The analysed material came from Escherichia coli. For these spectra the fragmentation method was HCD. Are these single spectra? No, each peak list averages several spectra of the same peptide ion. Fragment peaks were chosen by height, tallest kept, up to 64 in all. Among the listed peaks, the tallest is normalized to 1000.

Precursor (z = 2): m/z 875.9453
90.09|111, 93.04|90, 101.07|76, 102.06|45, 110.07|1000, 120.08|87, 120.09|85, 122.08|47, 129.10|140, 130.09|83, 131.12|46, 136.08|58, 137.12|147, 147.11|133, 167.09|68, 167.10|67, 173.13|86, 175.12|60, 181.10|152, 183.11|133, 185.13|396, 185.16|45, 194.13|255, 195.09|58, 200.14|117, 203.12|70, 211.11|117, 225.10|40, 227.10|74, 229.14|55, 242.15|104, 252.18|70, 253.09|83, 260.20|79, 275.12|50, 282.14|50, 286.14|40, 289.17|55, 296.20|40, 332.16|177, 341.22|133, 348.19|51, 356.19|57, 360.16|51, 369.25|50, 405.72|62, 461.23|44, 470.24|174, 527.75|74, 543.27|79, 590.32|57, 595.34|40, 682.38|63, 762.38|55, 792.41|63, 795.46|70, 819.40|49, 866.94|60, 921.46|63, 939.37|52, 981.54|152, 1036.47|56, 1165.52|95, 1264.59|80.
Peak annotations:
185.13 y1
543.27 y4
470.24 y7²⁺
527.75 y8²⁺
762.38 y12²⁺
819.40 y13²⁺
341.22 b3
921.46 y7-H2O
461.23 y7-H2O²⁺
1264.59 y10-H2O
211.11 b2-NH3
200.14 a2
866.94 prec-H2O²⁺
356.19 internal NLQ
101.07 imm. Q
102.06 imm. E
Candidates, best first:
#1 LNLQVEDETR[Label:13C(6)15N(4)]TQER[Label:13C(6)15N(4)] (0.99)
Modifications: a heavy SILAC label on R10 and a heavy SILAC label on R14 | Formula: C58[13C]12H119N15[15N]8O28 | Theoretical neutral mass: 1749.8760 Da | Share of listed intensity explained: 25% | Cleavages seen: 7 of 13 | Source protein: HTH-type transcriptional regulator ArgP (argP, P0A8S1) | Location: 121-134 | Taxon: Escherichia coli